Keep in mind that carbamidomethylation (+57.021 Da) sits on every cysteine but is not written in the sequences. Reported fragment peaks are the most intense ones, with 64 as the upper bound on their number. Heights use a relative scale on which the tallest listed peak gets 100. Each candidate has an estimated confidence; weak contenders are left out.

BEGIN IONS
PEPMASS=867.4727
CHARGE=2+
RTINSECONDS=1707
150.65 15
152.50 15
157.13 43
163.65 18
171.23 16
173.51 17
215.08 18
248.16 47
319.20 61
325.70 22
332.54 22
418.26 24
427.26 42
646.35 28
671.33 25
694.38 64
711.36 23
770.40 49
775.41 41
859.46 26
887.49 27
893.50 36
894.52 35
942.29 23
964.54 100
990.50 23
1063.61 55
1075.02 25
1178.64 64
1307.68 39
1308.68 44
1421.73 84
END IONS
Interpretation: ALKNEDVAAKFEVATK (confidence 0.99)
PTMs: none
Chemical formula: C77H128N20O25
Explained intensity: 72%
Backbone bonds with an ion: 11 of 15
From protein: DNA uptake lipoprotein-like protein (Fjoh_3469, A5FE81)
Residues: 23-38
Taxon: Flavobacterium johnsoniae
Order taken from the database: A1-L2, A9-K10, F11-E12, T15-K16
Identified fragments: 157.13 a2, 248.16 y2, 319.20 y3, 418.26 y4, 427.26 b4, 671.33 b6, 694.38 y6, 711.36 y13^2, 770.40 b7, 775.41 y14^2, 893.50 y8, 964.54 y9, 1063.61 y10, 1178.64 y11, 1307.68 y12, 1308.68 y12 iso1, 1421.73 y13

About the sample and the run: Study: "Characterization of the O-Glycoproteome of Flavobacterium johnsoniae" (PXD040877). The sample material stems from Flavobacterium johnsoniae UW101. Proteolysis was carried out with trypsin. Instrument used: Orbitrap Fusion Lumos.